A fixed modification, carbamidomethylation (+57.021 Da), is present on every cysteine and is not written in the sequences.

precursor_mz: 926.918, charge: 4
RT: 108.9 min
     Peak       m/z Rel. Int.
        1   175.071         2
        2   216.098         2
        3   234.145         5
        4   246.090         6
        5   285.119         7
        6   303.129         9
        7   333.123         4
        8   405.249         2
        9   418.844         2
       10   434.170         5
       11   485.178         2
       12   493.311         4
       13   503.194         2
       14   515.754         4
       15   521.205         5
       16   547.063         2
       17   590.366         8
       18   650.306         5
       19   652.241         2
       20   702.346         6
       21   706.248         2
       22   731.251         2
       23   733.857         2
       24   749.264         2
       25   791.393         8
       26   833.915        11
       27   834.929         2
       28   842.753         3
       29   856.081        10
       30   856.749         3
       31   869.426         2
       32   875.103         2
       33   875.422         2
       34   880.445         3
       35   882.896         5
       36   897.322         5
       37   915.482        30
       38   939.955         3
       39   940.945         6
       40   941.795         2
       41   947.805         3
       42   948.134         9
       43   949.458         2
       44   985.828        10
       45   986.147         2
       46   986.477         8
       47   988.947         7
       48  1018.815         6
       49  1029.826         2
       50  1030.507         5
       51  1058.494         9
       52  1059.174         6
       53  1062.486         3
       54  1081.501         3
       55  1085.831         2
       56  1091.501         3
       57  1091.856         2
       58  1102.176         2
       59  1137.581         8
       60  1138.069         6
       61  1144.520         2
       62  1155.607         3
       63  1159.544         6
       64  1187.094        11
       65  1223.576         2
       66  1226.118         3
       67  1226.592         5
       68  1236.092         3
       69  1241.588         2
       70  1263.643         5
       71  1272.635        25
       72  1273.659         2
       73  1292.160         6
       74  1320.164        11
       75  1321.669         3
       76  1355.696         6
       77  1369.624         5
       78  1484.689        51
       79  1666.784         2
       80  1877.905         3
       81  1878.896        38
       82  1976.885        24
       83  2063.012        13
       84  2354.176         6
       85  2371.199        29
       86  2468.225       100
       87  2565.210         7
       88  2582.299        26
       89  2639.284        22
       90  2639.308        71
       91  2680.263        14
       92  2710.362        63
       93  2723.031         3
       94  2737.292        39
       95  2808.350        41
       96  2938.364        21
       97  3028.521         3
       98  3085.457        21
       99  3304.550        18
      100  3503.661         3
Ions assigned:
* 234.145 = y2 +SK
* 702.346 = y6
* 915.482 = y8 +GR
* 1030.507 = y9 +D
* 515.754 = y9 2+
* 1159.544 = y10 +E
* 1272.635 = y11 +L
* 1484.689 = y13 +PD
* 882.896 = y15 2+ +IS(ph)
* 1976.885 = y17 +PD
* 988.947 = y17 2+
* 1081.501 = y19 2+ +GK
* 791.393 = y21 3+ +PI
* 856.081 = y23 3+ +PP
* 875.103 = y24 3+ +G
* 2680.263 = y25 +G
* 2737.292 = y26 +G
* 2808.350 = y27 +A
* 175.071 = b2 +SS
* 303.129 = b3 +Q
* 434.170 = b4 +M
* 521.205 = b5 +S
* 652.241 = b6 +M
* 897.322 = b8 +NM
* 1369.624 = y12-H2O
* 733.857 = y13-H2O 2+
* 833.915 = y15-H3PO4 2+
* 1878.896 = y17-H3PO4
* 939.955 = y17-H3PO4 2+
* 1137.581 = y21-H3PO4 2+
* 2371.199 = y22-H3PO4
* 1226.592 = y22-NH3 2+
* 2468.225 = y23-H3PO4
* 2582.299 = y25-H3PO4
* 2639.308 = y26-H3PO4
* 1320.164 = y26-H3PO4 2+
* 2710.362 = y27-H3PO4
* 1355.696 = y27-H3PO4 2+
* 3304.550 = y32-H3PO4
* 285.119 = b3-H2O
* 503.194 = b5-H2O
* 749.264 = b7-NH3
* 216.098 = internal-SQ
* 246.090 = internal-MN
* 333.123 = internal-SMN
* 405.249 = internal-PPPI
* 493.311 = internal-PPIGK
* 590.366 = internal-PPPIGK
Candidates, best first:
- SSQMSMNMAGGGPPPIGKPDIS(ph)PDLEDGRPAWNSK 99%
Modified residues: phosphorylation on S22
Intensity explained: 74%
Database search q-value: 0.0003
Neutral mass: 3703.643 Da

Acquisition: Origin (species): Carassius carassius. The study asks how protein phosphorylation in the brain and liver of the anoxia-tolerant crucian carp changes during anoxia and reoxygenation. Fish were kept 5 days in normoxia, 5 days in anoxia, or 5 days in anoxia followed by 1 day of reoxygenation, and phosphopeptides were quantified label-free. This deposit holds only brain runs. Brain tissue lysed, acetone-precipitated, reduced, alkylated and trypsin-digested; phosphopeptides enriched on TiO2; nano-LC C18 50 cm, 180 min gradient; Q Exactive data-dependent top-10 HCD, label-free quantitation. Conditions of this sample: material: brain; extract: phosphopeptides (TiO2 enrichment). Protein cleavage by trypsin. The data come from Q Exactive.